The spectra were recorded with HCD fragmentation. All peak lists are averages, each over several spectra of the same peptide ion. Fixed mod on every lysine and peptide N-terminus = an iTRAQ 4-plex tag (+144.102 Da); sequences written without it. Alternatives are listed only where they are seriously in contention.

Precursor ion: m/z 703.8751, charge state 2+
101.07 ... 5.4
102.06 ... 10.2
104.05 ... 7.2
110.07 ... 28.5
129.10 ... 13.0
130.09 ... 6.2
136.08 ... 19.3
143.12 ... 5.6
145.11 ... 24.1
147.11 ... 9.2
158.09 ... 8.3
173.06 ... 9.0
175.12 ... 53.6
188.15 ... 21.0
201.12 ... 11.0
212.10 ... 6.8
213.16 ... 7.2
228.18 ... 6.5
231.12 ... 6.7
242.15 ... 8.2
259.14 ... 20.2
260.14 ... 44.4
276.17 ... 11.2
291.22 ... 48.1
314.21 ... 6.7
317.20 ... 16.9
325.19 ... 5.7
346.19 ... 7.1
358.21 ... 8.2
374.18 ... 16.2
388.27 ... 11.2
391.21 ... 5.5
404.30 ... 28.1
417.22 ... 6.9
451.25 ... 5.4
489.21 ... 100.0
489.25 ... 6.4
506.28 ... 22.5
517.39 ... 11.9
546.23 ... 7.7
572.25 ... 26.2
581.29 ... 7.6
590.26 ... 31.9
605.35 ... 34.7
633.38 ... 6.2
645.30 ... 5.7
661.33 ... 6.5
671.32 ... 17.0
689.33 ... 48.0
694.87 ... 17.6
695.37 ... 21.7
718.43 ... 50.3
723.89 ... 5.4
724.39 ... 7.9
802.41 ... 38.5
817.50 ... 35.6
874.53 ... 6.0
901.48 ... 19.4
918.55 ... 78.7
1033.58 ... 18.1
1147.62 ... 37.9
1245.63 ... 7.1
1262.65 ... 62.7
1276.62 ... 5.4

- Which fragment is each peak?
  {"y1": 175.12, "y2": 276.17, "y4": 506.28, "y5": 605.35, "y6": 718.43, "y7": 817.50, "y8": 918.55, "y9": 1033.58, "y10": 1147.62, "b1": 260.14, "b2": 374.18, "b3": 489.21, "b4": 590.26, "b5": 689.33, "b6": 802.41, "b7": 901.48, "y1-NH3": 158.09, "y2-NH3": 259.14, "y3-NH3": 358.21, "y4-NH3": 489.25, "b4-H2O": 572.25, "b5-H2O": 671.32, "a2": 346.19, "a5": 661.33, "precursor-H2O^2+": 694.87, "precursor-NH3^2+": 695.37, "int(TV)": 201.12, "int(VI)": 213.16, "int(VM)": 231.12, "int(TVI)": 314.21, "immonium M": 104.05, "cleaved tag": 145.11}

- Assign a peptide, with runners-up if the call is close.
  DNDTVIVMVTR (99%)

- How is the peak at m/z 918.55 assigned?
  The peak at m/z 918.55 is the ion y8, which here means the last 8 residues (TVIVMVTR), charge 1+.

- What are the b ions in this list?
  b1, b2, b3, b4, b5, b6 and b7.